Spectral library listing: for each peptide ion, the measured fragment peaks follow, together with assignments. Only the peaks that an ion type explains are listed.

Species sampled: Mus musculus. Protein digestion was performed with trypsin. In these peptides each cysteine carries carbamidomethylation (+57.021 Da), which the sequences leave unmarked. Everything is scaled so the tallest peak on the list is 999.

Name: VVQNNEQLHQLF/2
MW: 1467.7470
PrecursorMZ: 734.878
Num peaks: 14
441.24 175 b4
544.28 549 y4
595.80 130 b10 2+
626.81 442 y10-H2O 2+
635.82 254 y10 2+
657.38 207 y5
768.39 187 y6-NH3
785.42 148 y6
914.46 198 y7
1028.51 297 y8
1142.56 702 y9
1252.60 999 y10-H2O
1253.57 281 y10-NH3
1270.61 283 y10
Confidence: 0.99